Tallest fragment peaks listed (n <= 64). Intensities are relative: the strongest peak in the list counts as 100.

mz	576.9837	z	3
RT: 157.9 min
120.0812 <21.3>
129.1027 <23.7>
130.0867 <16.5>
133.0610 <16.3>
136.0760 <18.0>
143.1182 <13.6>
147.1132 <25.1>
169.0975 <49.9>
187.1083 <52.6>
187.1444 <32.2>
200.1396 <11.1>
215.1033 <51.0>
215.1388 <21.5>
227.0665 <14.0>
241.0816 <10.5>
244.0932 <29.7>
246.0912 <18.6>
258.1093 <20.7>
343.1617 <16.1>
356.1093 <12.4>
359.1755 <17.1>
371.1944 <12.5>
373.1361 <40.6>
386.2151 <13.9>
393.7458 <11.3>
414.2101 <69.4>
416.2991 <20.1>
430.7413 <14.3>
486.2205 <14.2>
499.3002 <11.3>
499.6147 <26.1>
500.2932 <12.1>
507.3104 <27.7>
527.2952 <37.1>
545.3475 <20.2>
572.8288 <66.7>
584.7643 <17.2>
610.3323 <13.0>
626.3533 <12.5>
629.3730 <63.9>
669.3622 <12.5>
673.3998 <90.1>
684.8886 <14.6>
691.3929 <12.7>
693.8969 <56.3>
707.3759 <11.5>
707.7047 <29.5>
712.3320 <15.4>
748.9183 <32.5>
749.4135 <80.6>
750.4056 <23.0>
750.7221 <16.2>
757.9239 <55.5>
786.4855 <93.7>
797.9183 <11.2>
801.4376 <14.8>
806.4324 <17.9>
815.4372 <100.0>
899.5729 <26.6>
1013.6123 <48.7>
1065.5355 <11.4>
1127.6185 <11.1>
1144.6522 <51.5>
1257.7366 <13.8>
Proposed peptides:
* VDQEIMNIIQERLK [99%]
Mods: none | Molecular formula: C74H129N21O24S | Calculated monoisotopic mass: 1727.9240 Da | Intensity explained: 74% | From protein: NADH dehydrogenase [ubiquinone] 1 beta subcomplex subunit 10 (Ndufb10, Q9DCS9) | Taxon: Mus musculus | Order taken from the database: R12-L13
Fragment annotation: 147.1132 y1, 416.2991 y3, 545.3475 y4, 673.3998 y5, 786.4855 y6, 393.7458 y6^2, 899.5729 y7, 1013.6123 y8, 507.3104 y8^2, 1144.6522 y9, 572.8288 y9^2, 1257.7366 y10, 629.3730 y10^2, 693.8969 y11^2, 757.9239 y12^2, 815.4372 y13^2, 215.1033 b2, 343.1617 b3, 129.1027 y1-H2O, 130.0867 y1-NH3, 200.1396 y3-NH3^2, 1127.6185 y9-NH3, 684.8886 y11-H2O^2, 748.9183 y12-H2O^2, 749.4135 y12-NH3^2, 806.4324 y13-H2O^2, 187.1083 a2, 244.0932 internal DQ, 246.0912 internal MN, 258.1093 internal QE, 359.1755 internal IMN, 371.1944 internal QEI, 373.1361 internal DQE, 414.2101 internal QER, 486.2205 internal DQEI, 527.2952 internal IQER

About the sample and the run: Sample origin: Mus musculus. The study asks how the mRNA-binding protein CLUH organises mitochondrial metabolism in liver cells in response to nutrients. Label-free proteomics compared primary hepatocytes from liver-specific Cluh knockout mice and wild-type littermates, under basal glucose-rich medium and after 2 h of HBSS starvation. The sample: material: primary hepatocytes; genotype: liver-specific Cluh knockout. Enzyme used for proteolysis: trypsin. Fragmentation by HCD; spectra measured on Q Exactive.